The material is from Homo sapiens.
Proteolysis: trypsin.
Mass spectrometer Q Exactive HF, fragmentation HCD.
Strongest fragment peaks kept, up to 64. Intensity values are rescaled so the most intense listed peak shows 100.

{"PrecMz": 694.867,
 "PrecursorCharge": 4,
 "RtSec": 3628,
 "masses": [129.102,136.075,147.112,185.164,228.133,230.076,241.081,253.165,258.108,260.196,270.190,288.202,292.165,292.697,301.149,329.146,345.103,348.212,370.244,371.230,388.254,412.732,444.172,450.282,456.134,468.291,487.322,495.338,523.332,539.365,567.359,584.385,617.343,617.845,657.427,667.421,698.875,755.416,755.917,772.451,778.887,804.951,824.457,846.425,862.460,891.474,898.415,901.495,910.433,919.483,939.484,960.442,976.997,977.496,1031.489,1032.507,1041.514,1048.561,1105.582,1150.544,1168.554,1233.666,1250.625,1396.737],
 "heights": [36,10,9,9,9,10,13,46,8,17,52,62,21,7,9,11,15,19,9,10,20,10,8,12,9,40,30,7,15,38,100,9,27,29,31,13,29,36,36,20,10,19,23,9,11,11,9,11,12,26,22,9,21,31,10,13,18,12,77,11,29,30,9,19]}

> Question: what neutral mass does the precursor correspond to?
2775.439 Da, i.e. (m/z − 1.00728) × 4.

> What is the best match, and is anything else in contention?
IRPTVQEDGGDVIYKGFEDGIVQLK
Conf.: very high, 99%

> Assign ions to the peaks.
129.10  y1-H2O
136.08  immonium Y
147.11  y1
228.13  internal-VQ
230.08  internal-DGG
253.17  b2-NH3
258.11  internal-QE
260.20  y2
270.19  b2
292.17  internal-YK
329.15  internal-GGDV
345.10  internal-DGGD
348.21  b6 2+
370.24  y3-H2O
371.23  y3-NH3
388.25  y3
412.73  b7 2+
450.28  b4-H2O
468.29  b4
487.32  y4
539.37  a5
567.36  b5
617.34  y11 2+
617.85  y11 2+ isotope
657.43  y6
698.88  y12 2+
755.42  y13 2+
755.92  y13 2+ isotope
772.45  y7
804.95  y14 2+
824.46  b7
862.46  y15 2+
901.50  y8
919.48  y17 2+
939.48  b8
977.00  y18 2+
977.50  y18 2+ isotope
1032.51  y19-H2O 2+
1041.51  y19 2+
1048.56  y9
1105.58  y10
1150.54  b11-H2O
1168.55  b11
1233.67  y11
1396.74  y12

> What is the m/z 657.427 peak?
The ion at m/z 657.427 is y6, corresponding to the last 6 residues (GIVQLK), charge 1+.

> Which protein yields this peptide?
NFU1 iron-sulfur cluster scaffold homolog, mitochondrial (NFU1, Q9UMS0), residues 181 to 205.